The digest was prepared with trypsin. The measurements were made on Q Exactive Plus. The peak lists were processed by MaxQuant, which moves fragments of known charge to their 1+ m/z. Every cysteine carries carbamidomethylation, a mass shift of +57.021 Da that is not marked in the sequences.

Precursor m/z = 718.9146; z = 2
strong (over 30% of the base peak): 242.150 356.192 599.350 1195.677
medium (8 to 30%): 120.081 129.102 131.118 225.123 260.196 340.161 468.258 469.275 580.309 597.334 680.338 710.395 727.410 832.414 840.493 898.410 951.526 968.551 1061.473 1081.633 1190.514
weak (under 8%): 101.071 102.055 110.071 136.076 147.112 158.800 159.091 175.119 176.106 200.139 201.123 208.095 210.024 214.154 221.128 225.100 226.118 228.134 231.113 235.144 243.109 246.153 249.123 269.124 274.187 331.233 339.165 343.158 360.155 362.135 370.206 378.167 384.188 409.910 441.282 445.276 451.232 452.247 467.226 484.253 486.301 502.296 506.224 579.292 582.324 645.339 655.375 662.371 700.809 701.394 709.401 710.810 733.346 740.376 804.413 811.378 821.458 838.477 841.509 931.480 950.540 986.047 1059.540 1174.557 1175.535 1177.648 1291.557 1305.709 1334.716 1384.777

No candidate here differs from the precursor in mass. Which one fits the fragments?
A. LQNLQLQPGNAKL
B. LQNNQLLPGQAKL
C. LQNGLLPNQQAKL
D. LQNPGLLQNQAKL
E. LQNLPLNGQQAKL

Answer: A (LQNLQLQPGNAKL). b and y ions matched to peaks: 16 for A, 9 for B, 10 for C, 10 for D and 11 for E.

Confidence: 0.99
Assignments: 101.071 Imm-Q, 200.139 int. AK, 214.154 a(2), 225.123 b(2)-17, 226.118 int. QP, 228.134 int. NL, 242.150 b(2), 243.109 int. QN, 260.196 y(2), 269.124 int. PGN, 331.233 y(3), 339.165 b(3)-17, 340.161 int. PGNA, 356.192 b(3), 370.206 int. QLQ, 441.282 a(4), 445.276 y(4), 452.247 b(4)-17, 468.258 int. PGNAK, 469.275 b(4), 484.253 int. QNLQ, 502.296 y(5), 580.309 b(5)-17, 582.324 y(6)-17, 597.334 b(5), 599.350 y(6), 662.371 y(12)^2+, 710.395 prec-17^2+, 727.410 y(7), 821.458 b(7)-17, 838.477 b(7), 840.493 y(8), 951.526 y(9)-17, 968.551 y(9), 1081.633 y(10), 1195.677 y(11)